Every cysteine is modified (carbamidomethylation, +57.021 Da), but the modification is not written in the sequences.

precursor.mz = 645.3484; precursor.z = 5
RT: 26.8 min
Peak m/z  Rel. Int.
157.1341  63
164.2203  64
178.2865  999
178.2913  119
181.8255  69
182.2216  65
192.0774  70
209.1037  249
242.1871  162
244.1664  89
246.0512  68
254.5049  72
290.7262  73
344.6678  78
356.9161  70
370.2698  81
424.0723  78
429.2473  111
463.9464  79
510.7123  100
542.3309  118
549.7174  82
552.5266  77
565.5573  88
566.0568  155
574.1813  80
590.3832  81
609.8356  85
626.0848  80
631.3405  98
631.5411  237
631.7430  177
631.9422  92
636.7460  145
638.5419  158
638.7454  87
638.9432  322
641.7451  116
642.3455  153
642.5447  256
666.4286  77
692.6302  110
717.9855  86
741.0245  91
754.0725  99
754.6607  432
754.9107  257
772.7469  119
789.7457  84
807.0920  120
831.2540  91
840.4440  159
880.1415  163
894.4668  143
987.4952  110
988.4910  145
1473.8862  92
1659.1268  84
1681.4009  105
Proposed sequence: AHFTKPNIVIKPNANSRPTGDTTGYLANPK
Confidence: tentative
Observed mass: 3221.706 Da
Ions assigned: b2 = 209.1037 | y2 = 244.1664 | y4 = 429.2473 | y5 = 542.3309 | parent-H2O⁵⁺ = 641.7451 | y25³⁺ = 880.1415 | b25³⁺ = 894.4668 | y19²⁺ = 987.4952

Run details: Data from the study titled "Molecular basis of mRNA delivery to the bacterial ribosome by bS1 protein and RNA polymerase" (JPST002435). The sample material stems from Escherichia coli. Whole-cell cross-linking of E. coli, RpoB pull-down, digestion, peptide size-exclusion chromatography fractionation; LC-MS/MS on Orbitrap Fusion Lumos. Recorded for this sample: fraction: peptide SEC fraction 7. The protease here was trypsin. Instrument and fragmentation method: Orbitrap Fusion Lumos, HCD.